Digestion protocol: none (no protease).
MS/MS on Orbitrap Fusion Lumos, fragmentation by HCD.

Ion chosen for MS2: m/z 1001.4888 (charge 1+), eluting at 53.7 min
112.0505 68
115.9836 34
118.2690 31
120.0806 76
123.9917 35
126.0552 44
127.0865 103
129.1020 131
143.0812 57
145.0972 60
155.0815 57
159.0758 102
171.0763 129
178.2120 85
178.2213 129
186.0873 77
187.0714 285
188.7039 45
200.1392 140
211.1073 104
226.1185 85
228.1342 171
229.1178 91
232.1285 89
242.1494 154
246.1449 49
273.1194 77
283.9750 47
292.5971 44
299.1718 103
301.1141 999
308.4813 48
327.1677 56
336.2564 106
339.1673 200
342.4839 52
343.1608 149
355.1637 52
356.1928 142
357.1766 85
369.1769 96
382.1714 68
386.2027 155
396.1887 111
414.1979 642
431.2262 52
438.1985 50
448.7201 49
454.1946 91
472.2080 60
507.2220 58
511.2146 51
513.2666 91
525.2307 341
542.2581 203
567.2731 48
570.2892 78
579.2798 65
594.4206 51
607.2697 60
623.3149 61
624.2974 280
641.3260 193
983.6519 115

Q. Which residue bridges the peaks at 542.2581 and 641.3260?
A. Peak-to-peak difference 99.0679; matches valine (V), residue mass 99.0684.

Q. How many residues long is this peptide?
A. 9 residues in total.

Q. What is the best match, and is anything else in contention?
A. DANLQVENV
Confidence: 99%

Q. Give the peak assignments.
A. 232.1285 y2 | 187.0714 b2 | 301.1141 b3 | 414.1979 b4 | 542.2581 b5 | 641.3260 b6 | 343.1608 y3-H2O | 570.2892 y5-H2O | 396.1887 b4-H2O | 525.2307 b5-NH3 | 623.3149 b6-H2O | 624.2974 b6-NH3 | 159.0758 a2 | 273.1194 a3 | 386.2027 a4 | 186.0873 int(AN) | 200.1392 int(NL-CO) | 211.1073 int(VE-H2O) | 228.1342 int(NL) | 229.1178 int(VE) | 242.1494 int(LQ) | 299.1718 int(ANL) | 339.1673 int(QVE-H2O) | 356.1928 int(NLQ) | 357.1766 int(QVE)